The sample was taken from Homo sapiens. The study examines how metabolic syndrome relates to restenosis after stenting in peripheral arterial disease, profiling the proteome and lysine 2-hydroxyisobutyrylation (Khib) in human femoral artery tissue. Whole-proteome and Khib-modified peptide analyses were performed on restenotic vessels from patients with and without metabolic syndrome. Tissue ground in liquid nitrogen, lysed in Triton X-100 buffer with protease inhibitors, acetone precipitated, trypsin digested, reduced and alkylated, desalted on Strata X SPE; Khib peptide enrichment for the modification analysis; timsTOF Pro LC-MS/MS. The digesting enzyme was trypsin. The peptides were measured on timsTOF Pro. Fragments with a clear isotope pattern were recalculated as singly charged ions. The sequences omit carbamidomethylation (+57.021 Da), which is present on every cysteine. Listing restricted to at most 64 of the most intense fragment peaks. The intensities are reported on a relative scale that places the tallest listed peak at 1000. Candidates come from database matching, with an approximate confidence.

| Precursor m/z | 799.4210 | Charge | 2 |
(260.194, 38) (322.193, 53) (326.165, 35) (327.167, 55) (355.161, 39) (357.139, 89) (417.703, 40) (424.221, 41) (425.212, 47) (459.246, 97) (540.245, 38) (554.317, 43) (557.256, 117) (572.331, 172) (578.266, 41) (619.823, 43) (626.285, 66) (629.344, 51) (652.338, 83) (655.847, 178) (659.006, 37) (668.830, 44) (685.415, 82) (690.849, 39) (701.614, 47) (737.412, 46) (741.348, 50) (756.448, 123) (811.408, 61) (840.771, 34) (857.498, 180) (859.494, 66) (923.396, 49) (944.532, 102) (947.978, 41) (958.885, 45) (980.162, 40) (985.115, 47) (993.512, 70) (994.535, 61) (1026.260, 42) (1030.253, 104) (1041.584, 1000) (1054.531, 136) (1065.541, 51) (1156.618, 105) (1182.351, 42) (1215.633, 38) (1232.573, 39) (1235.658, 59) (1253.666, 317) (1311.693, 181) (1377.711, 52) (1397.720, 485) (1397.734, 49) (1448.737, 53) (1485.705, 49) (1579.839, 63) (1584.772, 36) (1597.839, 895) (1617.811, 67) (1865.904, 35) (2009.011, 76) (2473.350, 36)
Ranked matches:
#1 SLSGPDPSTAILHFR - 0.99
Mods: none
Theoretical neutral mass: 1596.8260 Da
Precursor error: +0.9 ppm
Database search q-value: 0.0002
Measured neutral mass: 1596.827 Da
Peak labels: y3 at 459.246, y4 at 572.331, y5 at 685.415, y6 at 756.448, y7 at 857.498, y8 at 944.532, y9 at 1041.584, y10 at 1156.618, y11 at 1253.666, y12²⁺ at 655.847, y13 at 1397.720, b6 at 557.256, b8 at 741.348, y4-H2O at 554.317, y11-H2O at 1235.658, y13-NH3²⁺ at 690.849, b4-H2O at 327.167, b5-H2O at 424.221, p at 1597.839, internal SGPD at 357.139